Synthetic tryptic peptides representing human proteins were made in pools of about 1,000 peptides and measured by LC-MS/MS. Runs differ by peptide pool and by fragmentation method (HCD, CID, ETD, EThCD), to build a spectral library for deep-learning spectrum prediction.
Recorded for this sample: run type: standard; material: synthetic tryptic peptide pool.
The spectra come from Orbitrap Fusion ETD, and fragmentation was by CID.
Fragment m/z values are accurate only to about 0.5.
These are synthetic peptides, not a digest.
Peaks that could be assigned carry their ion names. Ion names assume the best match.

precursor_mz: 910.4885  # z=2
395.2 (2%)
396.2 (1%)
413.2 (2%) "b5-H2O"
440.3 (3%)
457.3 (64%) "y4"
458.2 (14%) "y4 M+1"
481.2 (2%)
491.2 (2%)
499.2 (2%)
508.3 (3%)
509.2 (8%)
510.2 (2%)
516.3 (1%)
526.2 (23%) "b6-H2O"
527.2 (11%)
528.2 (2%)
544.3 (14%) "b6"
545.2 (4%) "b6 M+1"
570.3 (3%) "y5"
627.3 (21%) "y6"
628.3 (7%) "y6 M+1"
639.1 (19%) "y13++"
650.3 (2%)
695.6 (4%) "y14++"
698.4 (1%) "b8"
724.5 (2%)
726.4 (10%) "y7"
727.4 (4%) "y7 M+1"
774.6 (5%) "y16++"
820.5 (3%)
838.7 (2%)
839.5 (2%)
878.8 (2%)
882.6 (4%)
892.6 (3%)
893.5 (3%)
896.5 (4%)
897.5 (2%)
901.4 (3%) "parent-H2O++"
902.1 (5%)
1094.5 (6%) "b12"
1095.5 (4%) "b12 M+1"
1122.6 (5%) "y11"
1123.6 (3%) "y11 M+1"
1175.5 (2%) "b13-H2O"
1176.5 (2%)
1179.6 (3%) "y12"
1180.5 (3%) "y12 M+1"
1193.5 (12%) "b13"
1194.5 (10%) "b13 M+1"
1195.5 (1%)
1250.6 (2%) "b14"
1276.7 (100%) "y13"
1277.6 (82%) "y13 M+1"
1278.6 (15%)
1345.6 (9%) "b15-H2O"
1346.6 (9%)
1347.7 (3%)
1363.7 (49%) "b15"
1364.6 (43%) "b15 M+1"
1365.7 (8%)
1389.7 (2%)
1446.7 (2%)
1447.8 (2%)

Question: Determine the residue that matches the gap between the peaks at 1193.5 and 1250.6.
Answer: Gap of 57.1 observed, consistent with residue mass 57.0 for glycine (G).

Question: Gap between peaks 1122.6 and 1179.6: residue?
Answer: The difference is 57.0, which corresponds to glycine (G), residue mass 57.0.

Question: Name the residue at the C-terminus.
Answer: R, that is, arginine.

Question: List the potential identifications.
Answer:
1. SGQTGLPGPEGIVGIPGQR [firm, 99%]

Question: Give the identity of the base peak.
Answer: Peak m/z 1276.7 -> y13: the last 13 residues (PGPEGIVGIPGQR), charge 1+.